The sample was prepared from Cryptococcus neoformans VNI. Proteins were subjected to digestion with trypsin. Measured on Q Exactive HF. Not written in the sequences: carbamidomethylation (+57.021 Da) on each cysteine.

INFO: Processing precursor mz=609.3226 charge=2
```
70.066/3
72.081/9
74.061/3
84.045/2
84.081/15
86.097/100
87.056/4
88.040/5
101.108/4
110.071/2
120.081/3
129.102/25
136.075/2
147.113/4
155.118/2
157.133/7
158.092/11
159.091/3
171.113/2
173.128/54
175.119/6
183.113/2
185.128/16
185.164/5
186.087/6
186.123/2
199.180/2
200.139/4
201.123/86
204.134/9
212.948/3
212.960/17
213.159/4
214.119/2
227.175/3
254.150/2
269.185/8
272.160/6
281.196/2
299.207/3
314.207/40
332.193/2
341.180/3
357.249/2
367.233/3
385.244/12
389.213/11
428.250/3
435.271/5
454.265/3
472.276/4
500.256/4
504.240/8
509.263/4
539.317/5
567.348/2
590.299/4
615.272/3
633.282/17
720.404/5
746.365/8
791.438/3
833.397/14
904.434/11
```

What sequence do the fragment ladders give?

For the precursor at m/z 609.3226 in charge state 2+, the neutral mass is 1216.631 Da.

y-ion ladder, read starting at the C-terminus, from H2O plus a proton (19.018):
y1 147.113: +128.095 = K
y2 204.134: +57.021 = G
y3 332.193: +128.059 = Q
y4 389.213: +57.020 = G
y5 504.240: +115.027 = D
y6 633.282: +129.042 = E
y7 746.365: +113.083 = L/I
y8 833.397: +87.032 = S
y9 904.434: +71.037 = A
Intact peptide (MH+) less the final y ion: 313.20 = a gap, left open

b series | from N-terminus | start H+ (1.007):
b2 201.123: +200.116 = a gap consistent with L/I + S, or T + V
b3 314.207: +113.084 = L/I
b4 385.244: +71.037 = A
b5 472.276: +87.032 = S

What the steps support is {200.116}LASLEDGQGK; they leave the rest open. L stands for leucine or isoleucine, which have the same mass.

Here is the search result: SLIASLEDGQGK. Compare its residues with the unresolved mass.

Gap 200.116 -> SL (200.116)
Its calculated mass is 1216.630 Da, and the precursor gives 1216.631.

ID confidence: almost certain, 99%
Peak annotations: 147.113 = y1; 204.134 = y2; 332.193 = y3; 389.213 = y4; 504.240 = y5; 633.282 = y6; 746.365 = y7; 833.397 = y8; 904.434 = y9; 509.263 = y10 2+; 201.123 = b2; 314.207 = b3; 385.244 = b4; 472.276 = b5; 129.102 = y1-H2O; 186.123 = y2-H2O; 615.272 = y6-H2O; 500.256 = y10-H2O 2+; 183.113 = b2-H2O; 367.233 = b4-H2O; 454.265 = b5-H2O; 567.348 = b6-H2O; 173.128 = a2; 357.249 = a4; 157.133 = internal IA-CO; 158.092 = internal GQ-CO; 185.128 = internal IA; 186.087 = internal GQ; 199.180 = internal LI-CO; 227.175 = internal LI; 254.150 = internal IAS-H2O; 272.160 = internal IAS; 84.045 = E-H2O immonium; 84.081 = K-NH3 immonium; 86.097 = L/I immonium; 88.040 = D immonium; 101.108 = K immonium
Likely interfering peptide: KAVEAGLDIFR (2+), giving 175.119 = y1; 200.139 = b2; 299.207 = b3; 428.250 = b4; 435.271 = y3; 720.404 = y6; 791.438 = y7